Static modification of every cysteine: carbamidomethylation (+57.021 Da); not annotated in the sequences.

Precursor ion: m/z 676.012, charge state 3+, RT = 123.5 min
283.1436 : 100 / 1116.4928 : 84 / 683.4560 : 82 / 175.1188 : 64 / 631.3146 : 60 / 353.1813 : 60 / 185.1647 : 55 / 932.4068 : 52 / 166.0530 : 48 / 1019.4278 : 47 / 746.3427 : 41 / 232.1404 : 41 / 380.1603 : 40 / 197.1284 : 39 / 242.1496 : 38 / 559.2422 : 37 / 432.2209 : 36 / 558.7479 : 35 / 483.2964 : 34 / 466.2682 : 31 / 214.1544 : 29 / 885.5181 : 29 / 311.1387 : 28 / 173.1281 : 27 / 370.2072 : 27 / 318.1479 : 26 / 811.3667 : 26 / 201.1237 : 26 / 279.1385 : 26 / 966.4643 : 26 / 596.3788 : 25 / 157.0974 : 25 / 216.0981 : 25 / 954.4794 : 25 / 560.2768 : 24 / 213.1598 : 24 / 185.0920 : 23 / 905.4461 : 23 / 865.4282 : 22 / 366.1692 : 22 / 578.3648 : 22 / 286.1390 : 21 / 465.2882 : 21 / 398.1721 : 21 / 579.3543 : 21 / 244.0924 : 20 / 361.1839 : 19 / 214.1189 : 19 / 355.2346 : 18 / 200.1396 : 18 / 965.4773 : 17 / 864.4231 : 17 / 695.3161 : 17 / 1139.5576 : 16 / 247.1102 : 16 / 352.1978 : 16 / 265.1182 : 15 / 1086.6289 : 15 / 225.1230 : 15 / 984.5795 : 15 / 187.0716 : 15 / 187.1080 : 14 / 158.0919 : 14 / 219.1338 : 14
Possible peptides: {"QIQLIVNTPSGEDAQAEGR": "99%"}
Modifications: none
Explained intensity: 55%
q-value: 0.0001
Neutral mass: 2025.014 Da
Residues whose order the peaks leave open: Q1-I2, V6-T8, G11-E12
Annotation: y1+ 175.1188 | y2+ 232.1404 | y3+ 361.1839 | y4+ 432.2209 | y5+ 560.2768 | y6+ 631.3146 | y7+ 746.3427 | y9+ 932.4068 | y10+ 1019.4278 | y11+ 1116.4928 | y11++ 558.7479 | b2+ 242.1496 | b3+ 370.2072 | b4+ 483.2964 | b5+ 596.3788 | y1-NH3+ 158.0919 | b2-NH3+ 225.1230 | b3-H2O+ 352.1978 | b3-NH3+ 353.1813 | b4-H2O+ 465.2882 | b4-NH3+ 466.2682 | b5-H2O+ 578.3648 | b5-NH3+ 579.3543 | a2+ 214.1544 | internal-PS-CO 157.0974 | internal-PS 185.0920 | internal-IV-CO 185.1647 | internal-GE 187.0716 | internal-IV 213.1598 | internal-VN 214.1189 | internal-NT 216.0981 | internal-TPS 286.1390 | internal-IQL 355.2346

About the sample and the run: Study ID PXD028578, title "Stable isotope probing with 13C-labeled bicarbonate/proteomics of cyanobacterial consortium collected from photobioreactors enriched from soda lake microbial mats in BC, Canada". Stable isotope probing with 13C-bicarbonate combined with metaproteomics was used to follow carbon transfer from the cyanobacterium Candidatus Phormidium alkaliphilum to heterotrophic members of an alkaliphilic soda-lake consortium. Cultures from a stirred photobioreactor received 2% 13C bicarbonate under a 16:8 h light:dark cycle. Samples were taken initially and at the end of each day and night over two days. Sample conditions: organism: cyanobacterial consortium (Candidatus Phormidium alkaliphilum with heterotrophic bacteria); material: cell pellet; treatment: 13C-bicarbonate (2% 13C); setting: stirred photobioreactor, 16:8 h light:dark. Digestion enzyme: trypsin. MS2 spectra: HCD, acquired on Q Exactive.